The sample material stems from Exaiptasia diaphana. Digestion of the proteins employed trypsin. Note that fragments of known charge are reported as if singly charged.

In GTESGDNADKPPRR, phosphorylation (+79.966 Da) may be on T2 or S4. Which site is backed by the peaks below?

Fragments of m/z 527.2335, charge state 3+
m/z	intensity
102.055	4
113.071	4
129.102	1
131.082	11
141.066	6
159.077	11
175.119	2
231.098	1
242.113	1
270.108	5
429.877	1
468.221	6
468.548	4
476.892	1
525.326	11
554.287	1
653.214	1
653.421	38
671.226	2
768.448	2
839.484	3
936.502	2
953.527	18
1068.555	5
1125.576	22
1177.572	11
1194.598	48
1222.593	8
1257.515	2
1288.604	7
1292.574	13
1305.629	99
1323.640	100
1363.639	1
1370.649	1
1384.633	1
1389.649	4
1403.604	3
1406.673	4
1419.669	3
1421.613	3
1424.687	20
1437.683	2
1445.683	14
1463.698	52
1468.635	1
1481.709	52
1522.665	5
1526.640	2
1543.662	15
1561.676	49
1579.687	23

Looking at b2+ at 159.077, y11+ at 1292.574 and y12+ at 1421.613, the match is with S4, not with T2. The answer is S4, corresponding to GTES[Phospho]GDNADKPPRR.

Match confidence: near certain
Fragment annotation: 102.055: imm. E; 131.082: a2+; 141.066: b2-H2O+; 159.077: b2+; 175.119: y1+; 231.098: internal TE; 270.108: b3-H2O+; 525.326: y4+; 554.287: y10-H2O++; 653.421: y5+; 768.448: y6+; 839.484: y7+; 936.502: y8-NH3+; 953.527: y8+; 1068.555: y9+; 1125.576: y10+; 1194.598: y11-H3PO4+; 1292.574: y11+; 1323.640: y12-H3PO4+; 1403.604: y12-H2O+; 1421.613: y12+; 1424.687: y13-H3PO4+; 1522.665: y13+; 1579.687: p+